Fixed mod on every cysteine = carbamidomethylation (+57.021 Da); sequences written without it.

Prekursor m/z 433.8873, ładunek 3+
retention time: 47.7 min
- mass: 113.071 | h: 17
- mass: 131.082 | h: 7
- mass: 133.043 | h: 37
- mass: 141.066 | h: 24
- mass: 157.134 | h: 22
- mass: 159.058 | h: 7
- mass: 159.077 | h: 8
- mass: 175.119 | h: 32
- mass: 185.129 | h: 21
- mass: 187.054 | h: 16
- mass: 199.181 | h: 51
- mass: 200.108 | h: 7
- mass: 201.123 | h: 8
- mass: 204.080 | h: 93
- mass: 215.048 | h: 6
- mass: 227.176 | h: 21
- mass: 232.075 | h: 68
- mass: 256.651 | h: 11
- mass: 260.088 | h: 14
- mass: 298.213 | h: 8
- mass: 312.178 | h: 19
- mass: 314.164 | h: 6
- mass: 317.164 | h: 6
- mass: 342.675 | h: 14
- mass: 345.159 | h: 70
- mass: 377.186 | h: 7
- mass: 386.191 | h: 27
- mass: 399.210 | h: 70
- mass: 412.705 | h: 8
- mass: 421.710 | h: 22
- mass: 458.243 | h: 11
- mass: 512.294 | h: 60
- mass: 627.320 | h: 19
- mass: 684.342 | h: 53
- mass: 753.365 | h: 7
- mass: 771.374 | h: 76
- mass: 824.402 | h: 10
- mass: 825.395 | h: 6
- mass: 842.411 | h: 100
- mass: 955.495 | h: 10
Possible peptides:
#1 CALIASGDLSHR - 50%
#2 CALLASGDLSHR - 50%
Leucine and isoleucine cannot be told apart here.
Precursor neutral mass: 1298.640 Da
Peaks accounted for, taking the likeliest candidate:
m/z 842.411: y8+
m/z 204.080: a2+
m/z 771.374: y7+
m/z 399.210: y3+
m/z 345.159: b3+
m/z 232.075: b2+
m/z 512.294: y4+
m/z 684.342: y6+
m/z 199.181: int LI-CO
m/z 133.043: a1+
m/z 175.119: y1+
m/z 386.191: y7++
m/z 141.066: int AS-H2O
m/z 421.710: y8++
m/z 157.134: int AL-CO
m/z 227.176: int LI
m/z 185.129: int AL
m/z 312.178: y2+
m/z 627.320: y5+
m/z 342.675: y6++
m/z 260.088: int SGD
m/z 256.651: y4++
m/z 458.243: b4+
m/z 824.402: y8-H2O+
m/z 955.495: y9+
m/z 298.213: int ALI
m/z 412.705: y8-H2O++
m/z 159.077: int AS
m/z 201.123: int LS
m/z 753.365: y7-H2O+
m/z 377.186: y7-H2O++
m/z 200.108: y3++
m/z 131.082: int AS-CO
m/z 317.164: a3+
m/z 314.164: y5++

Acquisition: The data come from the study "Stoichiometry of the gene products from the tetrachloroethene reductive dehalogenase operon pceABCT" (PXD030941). The material is from Dehalobacter restrictus. The proteins had been digested by trypsin. The mass spectrometer used was Orbitrap Exploris 480, with HCD as the fragmentation method.